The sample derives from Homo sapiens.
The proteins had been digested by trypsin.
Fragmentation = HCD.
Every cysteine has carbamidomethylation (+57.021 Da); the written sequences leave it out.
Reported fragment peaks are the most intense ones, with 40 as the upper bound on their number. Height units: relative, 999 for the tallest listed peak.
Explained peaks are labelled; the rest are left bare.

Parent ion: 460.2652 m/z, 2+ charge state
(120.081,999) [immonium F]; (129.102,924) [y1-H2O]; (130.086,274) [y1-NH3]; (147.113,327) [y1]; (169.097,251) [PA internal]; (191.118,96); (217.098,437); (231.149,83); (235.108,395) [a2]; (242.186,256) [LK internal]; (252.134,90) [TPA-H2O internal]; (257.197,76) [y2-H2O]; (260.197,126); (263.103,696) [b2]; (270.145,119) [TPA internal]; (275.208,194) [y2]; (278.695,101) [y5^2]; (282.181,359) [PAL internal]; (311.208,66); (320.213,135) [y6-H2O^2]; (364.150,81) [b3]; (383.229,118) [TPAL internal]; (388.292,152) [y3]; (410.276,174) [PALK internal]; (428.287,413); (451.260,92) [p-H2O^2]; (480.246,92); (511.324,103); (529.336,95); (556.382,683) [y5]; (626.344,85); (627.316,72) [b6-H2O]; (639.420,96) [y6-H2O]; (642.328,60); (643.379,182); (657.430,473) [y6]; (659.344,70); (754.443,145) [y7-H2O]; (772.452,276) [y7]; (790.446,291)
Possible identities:
- FN(+0.98)TPALKK (almost certain, 99%)
Modifications: deamidation on N2
Molecular formula: C43H70N10O12
Share of listed intensity explained: 77%
From protein: Tyrosine--tRNA ligase, cytoplasmic (YARS1, P54577)
Location: 328-335
Species: Homo sapiens
Measured neutral mass: 918.516 Da